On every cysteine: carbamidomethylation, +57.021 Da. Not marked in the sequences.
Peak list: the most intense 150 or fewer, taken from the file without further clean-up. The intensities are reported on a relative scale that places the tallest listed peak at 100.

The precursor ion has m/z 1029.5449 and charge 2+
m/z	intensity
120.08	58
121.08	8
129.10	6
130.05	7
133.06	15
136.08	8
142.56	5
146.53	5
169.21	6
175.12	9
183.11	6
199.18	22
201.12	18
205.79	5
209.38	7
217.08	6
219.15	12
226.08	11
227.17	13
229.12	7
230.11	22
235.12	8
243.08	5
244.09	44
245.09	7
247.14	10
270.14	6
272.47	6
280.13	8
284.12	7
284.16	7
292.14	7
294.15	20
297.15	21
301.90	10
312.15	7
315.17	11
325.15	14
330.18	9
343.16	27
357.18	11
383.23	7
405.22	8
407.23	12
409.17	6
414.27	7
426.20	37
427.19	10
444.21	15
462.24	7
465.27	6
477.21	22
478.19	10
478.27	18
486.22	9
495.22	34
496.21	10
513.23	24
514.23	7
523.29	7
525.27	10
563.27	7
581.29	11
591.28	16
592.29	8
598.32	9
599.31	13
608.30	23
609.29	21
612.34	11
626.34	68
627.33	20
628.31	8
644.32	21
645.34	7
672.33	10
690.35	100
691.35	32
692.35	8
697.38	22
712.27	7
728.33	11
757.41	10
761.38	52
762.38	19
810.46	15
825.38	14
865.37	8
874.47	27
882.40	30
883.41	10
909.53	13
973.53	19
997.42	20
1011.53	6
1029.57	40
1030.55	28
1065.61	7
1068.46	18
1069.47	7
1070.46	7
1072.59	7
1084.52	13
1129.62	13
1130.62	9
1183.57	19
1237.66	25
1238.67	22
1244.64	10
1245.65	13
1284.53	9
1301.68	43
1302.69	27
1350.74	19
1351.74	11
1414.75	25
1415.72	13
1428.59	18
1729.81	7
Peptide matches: {"ENVTSIIGN[+0.9840]GVVLAPDALM[+15.9949]K": "99%"}
Molecular formula: C89H152N22O31S
Theoretical neutral mass: 2057.0715 Da
Mass error: +1.8 ppm
Intensity explained: 47%
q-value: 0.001
Order not shown by the fragments: E1-N2, S5-I6, P15-D16, M19-K20
Matched peaks:
- y2, 294.15
- y3, 407.23
- y4, 478.27
- y6, 690.35
- y7, 761.38
- y8, 874.47
- y9, 973.53
- y10, 1072.59
- y11, 1129.62
- y12, 1244.64
- y13, 1301.68
- y14, 1414.75
- b2, 244.09
- b3, 343.16
- b4, 444.21
- b6, 644.32
- b7, 757.41
- y1-H2O, 129.10
- y4-CH4SO, 414.27
- y6-CH4SO, 626.34
- y6-H2O, 672.33
- y8-CH4SO, 810.46
- y9-CH4SO, 909.53
- y13-CH4SO, 1237.66
- b2-H2O, 226.08
- b3-H2O, 325.15
- b4-H2O, 426.20
- b5-H2O, 513.23
- b14-H2O, 1350.74
- a3, 315.17
- internal-APD, 284.12
- b2 isotope, 245.09
- b5-H2O isotope, 514.23
- y6 isotope, 691.35
- y6 2nd isotope, 692.35
- y11 isotope, 1130.62
- y13-CH4SO isotope, 1238.67
- y12 isotope, 1245.65
- y13 isotope, 1302.69
- b14-H2O isotope, 1351.74

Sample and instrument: The proteins were cleaved with trypsin. Instrument used: Q Exactive. Fragmentation used: HCD.